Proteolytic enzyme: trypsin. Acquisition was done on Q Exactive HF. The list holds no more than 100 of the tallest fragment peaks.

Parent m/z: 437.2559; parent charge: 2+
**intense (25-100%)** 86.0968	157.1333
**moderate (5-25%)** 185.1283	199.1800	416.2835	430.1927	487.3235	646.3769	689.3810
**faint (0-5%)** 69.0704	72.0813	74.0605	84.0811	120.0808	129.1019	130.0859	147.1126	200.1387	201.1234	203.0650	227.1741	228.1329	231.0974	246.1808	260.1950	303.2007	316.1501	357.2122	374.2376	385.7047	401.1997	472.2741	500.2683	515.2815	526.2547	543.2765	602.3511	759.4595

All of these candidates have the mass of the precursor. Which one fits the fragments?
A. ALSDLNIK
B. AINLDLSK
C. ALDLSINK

A fits best. How many b and y ions match? 8 for A, 3 for B and 5 for C.

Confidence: very high, 99%
Assigned peaks: immonium K-NH3 (84.0811) | immonium L/I (86.0968) | y1-H2O (129.1019) | y1-NH3 (130.0859) | y1 (147.1126) | a2 (157.1333) | b2 (185.1283) | internal-LN-CO (200.1387) | internal-LS (201.1234) | internal-SD (203.0650) | internal-LN (228.1329) | y2 (260.1950) | internal-LSD (316.1501) | y3-NH3 (357.2122) | y3 (374.2376) | internal-SDLN (430.1927) | a5 (472.2741) | y4 (487.3235) | b5 (500.2683) | y5 (602.3511) | y6 (689.3810)
Likely interfering peptide: IITELGVK [z=2] - b2 (227.1741) | y2 (246.1808) | y3 (303.2007) | y4 (416.2835) | y6 (646.3769) | y7 (759.4595)